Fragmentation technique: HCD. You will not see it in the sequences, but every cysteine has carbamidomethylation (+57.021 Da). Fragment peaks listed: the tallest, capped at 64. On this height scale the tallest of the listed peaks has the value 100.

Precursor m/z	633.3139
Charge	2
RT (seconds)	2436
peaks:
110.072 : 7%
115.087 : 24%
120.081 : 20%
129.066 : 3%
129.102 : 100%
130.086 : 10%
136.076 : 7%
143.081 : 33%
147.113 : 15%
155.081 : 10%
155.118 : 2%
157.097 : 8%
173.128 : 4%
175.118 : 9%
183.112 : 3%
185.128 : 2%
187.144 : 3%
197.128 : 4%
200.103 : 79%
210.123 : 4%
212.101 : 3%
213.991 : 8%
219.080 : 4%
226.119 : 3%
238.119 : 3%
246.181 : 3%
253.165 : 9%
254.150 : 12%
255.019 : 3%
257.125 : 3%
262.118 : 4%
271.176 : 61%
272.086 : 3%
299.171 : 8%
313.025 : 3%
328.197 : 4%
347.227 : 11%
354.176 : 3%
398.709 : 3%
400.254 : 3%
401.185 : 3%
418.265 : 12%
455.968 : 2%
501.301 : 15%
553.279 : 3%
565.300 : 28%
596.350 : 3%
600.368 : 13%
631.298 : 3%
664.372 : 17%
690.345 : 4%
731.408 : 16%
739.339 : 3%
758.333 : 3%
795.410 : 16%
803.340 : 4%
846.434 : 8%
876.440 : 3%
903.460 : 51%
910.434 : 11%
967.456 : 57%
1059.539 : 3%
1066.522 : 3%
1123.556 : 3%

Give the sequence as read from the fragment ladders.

Charge 2+ and m/z 633.3139 put the neutral mass of the precursor at 1264.613 Da.

y series from the C-terminal end, starting value H2O + H+ (19.018):
y1 147.113: +128.095 = K
y2 246.181: +99.068 = V
y3 347.227: +101.046 = T
y4 418.265: +71.038 = A
y5 565.300: +147.035 = M(+15.99)
y6 664.372: +99.072 = V
y7 795.410: +131.038 = M
y8 910.434: +115.024 = D
y9 967.456: +57.022 = G
y10 1066.522: +99.066 = V
y11 1123.556: +57.034 = G
Beyond the last y ion, up to the whole peptide (MH+): 142.06 = a mass that would fit A + A

b series (read from the N-terminus; start 1.007, a proton):
b2 143.081: +142.074 = a mass that would fit A + A
b3 200.103: +57.022 = G
b4 299.171: +99.068 = V

So far the sequence reads <gap 142.074>GVGDMVM[Oxidation]ATVK, with masses in place of the unread parts.

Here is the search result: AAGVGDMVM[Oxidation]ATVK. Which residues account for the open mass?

Gap 142.074 -> AA (142.074)
Calculated mass 1264.616 Da; observed 1264.613 Da.

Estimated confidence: 99%
Matched peaks: 115.087 (a2); 129.066 (internal-AG); 129.102 (y1-H2O); 130.086 (y1-NH3); 143.081 (b2); 147.113 (y1); 157.097 (internal-GV); 200.103 (b3); 219.080 (internal-M[Oxidation]A); 246.181 (y2); 271.176 (a4); 299.171 (b4); 347.227 (y3); 400.254 (y4-H2O); 418.265 (y4); 501.301 (y5-CH4SO); 565.300 (y5); 600.368 (y6-CH4SO); 664.372 (y6); 731.408 (y7-CH4SO); 795.410 (y7); 846.434 (y8-CH4SO); 903.460 (y9-CH4SO); 910.434 (y8); 967.456 (y9); 1066.522 (y10); 1123.556 (y11)